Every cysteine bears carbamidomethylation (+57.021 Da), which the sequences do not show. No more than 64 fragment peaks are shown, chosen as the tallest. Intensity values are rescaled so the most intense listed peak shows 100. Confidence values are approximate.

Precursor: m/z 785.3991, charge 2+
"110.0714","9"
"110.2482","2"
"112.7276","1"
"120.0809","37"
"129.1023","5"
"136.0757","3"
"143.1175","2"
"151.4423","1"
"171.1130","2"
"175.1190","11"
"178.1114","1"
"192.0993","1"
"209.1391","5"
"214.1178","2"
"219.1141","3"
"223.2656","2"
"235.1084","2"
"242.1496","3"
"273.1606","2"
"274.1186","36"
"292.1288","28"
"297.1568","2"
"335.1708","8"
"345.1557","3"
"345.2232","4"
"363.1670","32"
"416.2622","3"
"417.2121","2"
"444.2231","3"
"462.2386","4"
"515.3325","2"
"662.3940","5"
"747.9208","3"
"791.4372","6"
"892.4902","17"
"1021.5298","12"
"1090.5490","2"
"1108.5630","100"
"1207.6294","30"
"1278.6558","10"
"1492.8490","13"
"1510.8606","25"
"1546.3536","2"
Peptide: GSFAVSETEFVAGIR (confidence 0.99)
Error: +0.1 ppm | Share of listed intensity explained: 82% | Cleavages seen: 11 of 14 | Protein match: Uncharacterized protein (NVIE_028100, A0A060HPL9) | Residues: 90-104 | Protein's organism: Nitrososphaera viennensis
Peaks accounted for:
y10: 1108.56
imm(F): 120.08
b3-H2O: 274.12
b4: 363.17
y11: 1207.63
b3: 292.13
y8: 892.49
y9: 1021.53
y1: 175.12
y12: 1278.66
a4: 335.17
y7: 791.44
y6: 662.39
y3: 345.22
b5: 462.24
y4: 416.26
b5-H2O: 444.22
b4-H2O: 345.16
internal-AGI: 242.15
internal-FA: 219.11
internal-AV: 171.11
y10-H2O: 1090.55
internal-AV-CO: 143.12
internal-SF: 235.11
y5: 515.33

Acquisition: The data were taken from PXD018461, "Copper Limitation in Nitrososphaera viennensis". Sampled organism(s): Nitrososphaera viennensis EN76. The digesting enzyme was trypsin. For these measurements the instrument was Q Exactive Plus. Multiply charged fragments may be listed at their singly charged m/z, since the data were charge-deconvoluted.